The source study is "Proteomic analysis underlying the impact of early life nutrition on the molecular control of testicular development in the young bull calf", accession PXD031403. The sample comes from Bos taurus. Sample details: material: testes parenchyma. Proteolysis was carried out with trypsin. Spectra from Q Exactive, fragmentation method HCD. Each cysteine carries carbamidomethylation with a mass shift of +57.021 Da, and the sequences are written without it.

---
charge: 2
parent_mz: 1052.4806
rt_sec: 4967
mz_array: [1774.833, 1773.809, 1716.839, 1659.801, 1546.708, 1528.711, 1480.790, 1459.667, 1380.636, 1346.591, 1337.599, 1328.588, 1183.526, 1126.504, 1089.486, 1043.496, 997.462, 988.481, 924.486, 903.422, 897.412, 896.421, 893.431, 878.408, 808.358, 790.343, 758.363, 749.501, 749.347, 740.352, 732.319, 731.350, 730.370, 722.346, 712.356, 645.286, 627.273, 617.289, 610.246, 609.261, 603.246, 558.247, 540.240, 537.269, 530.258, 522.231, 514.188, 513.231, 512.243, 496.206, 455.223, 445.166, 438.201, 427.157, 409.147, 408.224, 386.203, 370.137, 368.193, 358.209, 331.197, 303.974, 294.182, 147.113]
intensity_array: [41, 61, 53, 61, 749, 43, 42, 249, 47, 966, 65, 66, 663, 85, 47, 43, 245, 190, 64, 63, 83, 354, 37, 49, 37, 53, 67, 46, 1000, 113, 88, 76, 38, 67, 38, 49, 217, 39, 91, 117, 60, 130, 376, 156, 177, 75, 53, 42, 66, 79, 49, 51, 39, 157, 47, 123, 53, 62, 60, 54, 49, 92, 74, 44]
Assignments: 147.113 is y1+ +K, 294.182 is y2+ +F, 408.224 is y3+ +N, 537.269 is y4+ +E, 749.347 is y6+ +PD, 896.421 is y7+ +F, 997.462 is y8+ +T, 1126.504 is y9+ +E, 1183.526 is y10+ +G, 1346.591 is y11+ +Y, 1459.667 is y12+ +I, 1546.708 is y13+ +S, 1659.801 is y14+ +I, 1716.839 is y15+ +G, 1773.809 is y16+ +G, 445.166 is b6+, 558.247 is b7+ +I, 645.286 is b8+ +S, 758.363 is b9+ +I, 731.350 is y6-H2O+, 732.319 is y6-NH3+, 878.408 is y7-H2O+, 1328.588 is y11-H2O+, 1528.711 is y13-H2O+, 370.137 is b5-H2O+, 427.157 is b6-H2O+, 540.240 is b7-H2O+, 627.273 is b8-H2O+, 740.352 is b9-H2O+, 903.422 is b10-H2O+, 1089.486 is b12-H2O+, 1337.599 is b14-H2O+, 530.258 is a7+, 617.289 is a8+, 730.370 is a9+
Best candidate: GDGTGGISIYGETFPDENFK
Estimated probability: 99%
Could also be: n/a
Modifications: none
Formula: C93H134N22O34
Monoisotopic mass: 2102.9433 Da
Error: +1.6 ppm
Cleavages seen: 15 of 19
Taxon: Bos taurus
Order not shown by the fragments: G1-T4, P15-D16